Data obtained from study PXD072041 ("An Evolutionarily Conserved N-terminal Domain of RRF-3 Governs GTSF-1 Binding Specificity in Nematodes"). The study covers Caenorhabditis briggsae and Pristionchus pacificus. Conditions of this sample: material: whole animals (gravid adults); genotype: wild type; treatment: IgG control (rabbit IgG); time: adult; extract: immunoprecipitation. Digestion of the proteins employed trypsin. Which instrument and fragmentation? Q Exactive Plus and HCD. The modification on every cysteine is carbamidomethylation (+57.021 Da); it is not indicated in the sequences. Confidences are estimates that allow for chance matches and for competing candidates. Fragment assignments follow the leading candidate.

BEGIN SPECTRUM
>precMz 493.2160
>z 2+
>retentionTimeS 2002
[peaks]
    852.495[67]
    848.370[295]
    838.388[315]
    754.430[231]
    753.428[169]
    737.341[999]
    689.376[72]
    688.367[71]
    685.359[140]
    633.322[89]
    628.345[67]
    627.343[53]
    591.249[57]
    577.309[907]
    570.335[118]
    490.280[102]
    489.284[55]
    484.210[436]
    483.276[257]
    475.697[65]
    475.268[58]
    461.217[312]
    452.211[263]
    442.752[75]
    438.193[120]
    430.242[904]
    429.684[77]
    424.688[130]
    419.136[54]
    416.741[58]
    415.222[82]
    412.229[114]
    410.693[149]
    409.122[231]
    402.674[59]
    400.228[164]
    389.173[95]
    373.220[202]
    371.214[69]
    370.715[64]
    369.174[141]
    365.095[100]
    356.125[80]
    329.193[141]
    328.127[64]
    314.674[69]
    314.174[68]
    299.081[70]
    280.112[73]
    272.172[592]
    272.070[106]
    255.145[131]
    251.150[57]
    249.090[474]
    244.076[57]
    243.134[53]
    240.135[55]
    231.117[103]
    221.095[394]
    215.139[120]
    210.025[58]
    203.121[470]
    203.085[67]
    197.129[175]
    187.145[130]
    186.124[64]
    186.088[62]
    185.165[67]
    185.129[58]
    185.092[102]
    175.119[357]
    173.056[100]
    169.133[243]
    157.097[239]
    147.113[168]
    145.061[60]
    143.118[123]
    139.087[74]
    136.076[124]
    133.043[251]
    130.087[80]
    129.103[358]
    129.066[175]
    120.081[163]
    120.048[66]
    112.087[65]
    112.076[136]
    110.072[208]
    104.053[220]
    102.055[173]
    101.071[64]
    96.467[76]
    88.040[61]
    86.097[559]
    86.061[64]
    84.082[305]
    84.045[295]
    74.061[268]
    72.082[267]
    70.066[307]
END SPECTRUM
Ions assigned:
175.119 → y1 +R
272.172 → y2 +P
373.220 → y3 +T
430.242 → y4 +G
577.309 → y5 +F
737.341 → y6 +C
369.174 → y6^2+
838.388 → y7 +T
249.090 → b2 +M(ox)T
409.122 → b3 +C
255.145 → y2-NH3
412.229 → y4-H2O
410.693 → y7-H2O^2+
185.092 → b2-CH4SO
120.048 → a1
221.095 → a2
461.217 → p-CH4SO^2+
484.210 → p-H2O^2+
70.066 → immonium P
74.061 → immonium T
104.053 → immonium M
112.087 → immonium R-NH3
120.081 → immonium F
133.043 → immonium C(cam)
Call: M(ox)TCFGTPR - 99%
Elemental formula: C40H64N12O13S2 | Error: +1.7 ppm | Intensity explained: 46% | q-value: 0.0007 | From protein: Uncharacterized protein (WBGene00096231, A0A8R1Y9X9) | Order not fixed by the main ion series: none